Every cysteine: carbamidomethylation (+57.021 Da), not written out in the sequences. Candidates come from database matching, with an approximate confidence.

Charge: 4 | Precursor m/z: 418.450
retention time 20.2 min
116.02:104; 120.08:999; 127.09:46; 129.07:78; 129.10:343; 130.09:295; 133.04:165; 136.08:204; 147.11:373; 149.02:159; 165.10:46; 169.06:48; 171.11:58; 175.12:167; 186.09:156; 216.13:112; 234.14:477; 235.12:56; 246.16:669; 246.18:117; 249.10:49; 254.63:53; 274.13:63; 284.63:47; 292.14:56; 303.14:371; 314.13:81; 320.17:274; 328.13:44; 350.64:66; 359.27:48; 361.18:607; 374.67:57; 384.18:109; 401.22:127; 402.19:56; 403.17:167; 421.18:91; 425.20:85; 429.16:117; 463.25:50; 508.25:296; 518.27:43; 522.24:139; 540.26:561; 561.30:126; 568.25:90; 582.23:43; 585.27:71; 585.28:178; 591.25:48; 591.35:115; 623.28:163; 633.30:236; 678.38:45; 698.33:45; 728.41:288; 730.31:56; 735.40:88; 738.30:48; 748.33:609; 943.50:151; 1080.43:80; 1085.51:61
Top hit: GPHEFCSQHTMLVK
Probability correct: 0.99
Modifications: only the fixed ones
Chemical formula: C72H111N21O21S2
Explained intensity: 40%
Bonds covered: 10 of 13
Neutral mass: 1669.771 Da
Order not fixed by the main ion series: G1-H3, S7-Q8
Interpreted peaks: F immonium = 120.08 | a2 = 127.09 | y1-H2O = 129.10 | y1-NH3 = 130.09 | C(cam) immonium = 133.04 | y1 = 147.11 | y2 = 246.18 | b3-H2O = 274.13 | b5++ = 284.63 | b3 = 292.14 | y3 = 359.27 | b4-H2O = 403.17 | b4 = 421.18 | y8-H2O++ = 463.25 | a5 = 540.26 | b5 = 568.25 | b10-H2O++ = 582.23 | b10++ = 591.25 | y5 = 591.35 | y6 = 728.41 | y8 = 943.50 | b9 = 1080.43 | y9-H2O = 1085.51
Further peaks fit a co-eluting peptide: YRPTDDFDAR [z=3] - y1 = 175.12 | y2 = 246.16 | b2 = 320.17 | y3 = 361.18 | y4 = 508.25 | b4 = 518.27 | y5 = 623.28 | b5 = 633.30 | y6 = 738.30 | b6 = 748.33

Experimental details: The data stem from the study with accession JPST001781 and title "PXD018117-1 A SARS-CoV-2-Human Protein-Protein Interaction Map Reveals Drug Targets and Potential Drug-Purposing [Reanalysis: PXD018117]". Affinity-purification mass spectrometry was used to map physical interactions between 26 SARS-CoV-2 proteins, used as baits, and human host proteins in cultured human cells, to find druggable host factors. The digestion used trypsin. Acquisition was done on Q Exactive Plus.